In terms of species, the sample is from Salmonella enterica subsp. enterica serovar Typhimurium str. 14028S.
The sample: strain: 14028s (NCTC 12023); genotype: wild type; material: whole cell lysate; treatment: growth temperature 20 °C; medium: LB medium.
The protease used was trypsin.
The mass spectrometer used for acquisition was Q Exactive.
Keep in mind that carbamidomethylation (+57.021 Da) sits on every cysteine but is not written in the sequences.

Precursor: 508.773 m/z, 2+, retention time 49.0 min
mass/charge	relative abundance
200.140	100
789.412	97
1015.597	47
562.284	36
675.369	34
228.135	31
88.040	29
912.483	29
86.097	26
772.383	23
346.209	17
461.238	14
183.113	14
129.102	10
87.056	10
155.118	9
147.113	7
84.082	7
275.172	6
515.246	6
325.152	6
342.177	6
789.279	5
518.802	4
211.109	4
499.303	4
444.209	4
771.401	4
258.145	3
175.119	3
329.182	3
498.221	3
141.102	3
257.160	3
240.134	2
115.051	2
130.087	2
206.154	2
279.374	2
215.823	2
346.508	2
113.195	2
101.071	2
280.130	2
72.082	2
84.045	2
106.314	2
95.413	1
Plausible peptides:
#1 NLNLTDAQK: 99%
Modifications: none
Molecular formula: C42H73N13O16
Monoisotopic mass: 1015.5298 Da
Share of listed intensity explained: 77%
Cleavages seen: 7 of 8
Neutral mass: 1015.531 Da
Residues whose order the peaks leave open: N1-L2
Peak identities: {"a2+": 200.140, "y7+": 789.412, "y5+": 562.284, "y6+": 675.369, "b2+": 228.135, "immonium D": 88.040, "immonium L/I": 86.097, "y7-NH3+": 772.383, "y3+": 346.209, "y4+": 461.238, "y1-H2O+": 129.102, "a1+": 87.056, "y1+": 147.113, "immonium K-NH3": 84.082, "y2+": 275.172, "b3-NH3+": 325.152, "b3+": 342.177, "b2-NH3+": 211.109, "y4-NH3+": 444.209, "y7-H2O+": 771.401, "y2-NH3+": 258.145, "y3-NH3+": 329.182, "y2-H2O+": 257.160, "y1-NH3+": 130.087, "immonium Q": 101.071, "immonium Q-NH3": 84.045}